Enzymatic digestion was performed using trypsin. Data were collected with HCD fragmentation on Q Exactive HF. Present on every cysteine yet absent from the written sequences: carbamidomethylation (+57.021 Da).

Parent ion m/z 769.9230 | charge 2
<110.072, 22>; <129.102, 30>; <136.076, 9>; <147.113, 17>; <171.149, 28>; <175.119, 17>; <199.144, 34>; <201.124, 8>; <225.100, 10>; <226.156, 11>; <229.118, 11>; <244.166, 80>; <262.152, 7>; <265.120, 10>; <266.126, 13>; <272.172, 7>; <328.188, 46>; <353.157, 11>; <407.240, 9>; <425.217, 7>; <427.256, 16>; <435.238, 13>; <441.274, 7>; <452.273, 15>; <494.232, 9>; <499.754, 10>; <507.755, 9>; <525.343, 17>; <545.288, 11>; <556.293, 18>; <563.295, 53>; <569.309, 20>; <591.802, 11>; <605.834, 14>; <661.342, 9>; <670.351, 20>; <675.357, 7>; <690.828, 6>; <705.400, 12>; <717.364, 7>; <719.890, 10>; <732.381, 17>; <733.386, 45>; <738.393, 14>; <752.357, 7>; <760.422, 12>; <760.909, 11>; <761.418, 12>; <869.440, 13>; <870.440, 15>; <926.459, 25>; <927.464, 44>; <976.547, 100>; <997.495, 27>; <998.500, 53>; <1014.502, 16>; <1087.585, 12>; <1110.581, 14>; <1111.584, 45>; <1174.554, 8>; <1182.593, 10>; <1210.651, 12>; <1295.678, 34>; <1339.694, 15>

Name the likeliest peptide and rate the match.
{"PLSHQPGPEAPALPK": "99%"}

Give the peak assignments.
y10 at 976.55, y2 at 244.17, b5 at 563.30, b13 at 1295.68, y1-18 at 129.10, imm H at 110.07, y1 at 147.11, y5 at 525.34, b10 at 1014.50, b4 at 435.24, parent-18^2 13C at 761.42, y11-17 at 1087.59, int SHQ at 353.16, b5-18 at 545.29, b12^2 at 591.80, parent-18^2 at 760.91, y2-18 at 226.16, b12 at 1182.59, b10^2 at 507.76, a4 at 407.24, b7 at 717.36